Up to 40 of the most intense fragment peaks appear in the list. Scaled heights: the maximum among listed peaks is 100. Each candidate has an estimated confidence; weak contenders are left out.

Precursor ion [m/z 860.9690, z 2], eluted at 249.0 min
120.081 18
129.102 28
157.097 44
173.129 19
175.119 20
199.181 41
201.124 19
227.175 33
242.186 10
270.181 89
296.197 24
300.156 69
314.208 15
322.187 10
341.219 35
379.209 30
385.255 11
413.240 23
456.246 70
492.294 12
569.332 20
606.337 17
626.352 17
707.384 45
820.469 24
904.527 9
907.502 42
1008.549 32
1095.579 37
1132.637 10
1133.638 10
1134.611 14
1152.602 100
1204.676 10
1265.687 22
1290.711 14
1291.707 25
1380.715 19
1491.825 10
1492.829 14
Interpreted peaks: y11 1152.602, b2 270.181, b4 456.246, internal IAD 300.156, y6 707.384, b1 157.097, y8 907.502, y10 1095.579, b3 341.219, y9 1008.549, y3 379.209, a1 129.102, y7 820.469, internal IADL 413.240, y12 1265.687, y1 175.119, b5 569.332, internal SI-CO 173.129, y13 1380.715, internal SI 201.124, immonium F 120.081, y5 606.337, b6 626.352, y4 492.294, a2 242.186, y2 322.187
Likeliest peptide: (carb)-LIADLGSTSITNLGFR, secure
Modifications: carbamylation on the N-terminus | Chemical formula: C75H125N21O25 | Precursor error: +4.6 ppm | Bonds covered: 15 of 15 | Source protein: Protein FAM3C (FAM3C, Q92520) | Location: 164-179 | Neutral mass: 1719.923 Da | Order not shown by the fragments: none

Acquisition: The sample comes from Homo sapiens. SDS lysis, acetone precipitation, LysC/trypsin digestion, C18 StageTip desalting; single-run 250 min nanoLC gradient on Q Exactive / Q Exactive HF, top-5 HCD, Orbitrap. Conditions of this sample: material: cell line; strain: SNU119. Digestion: trypsin. The peptide ions were fragmented by HCD.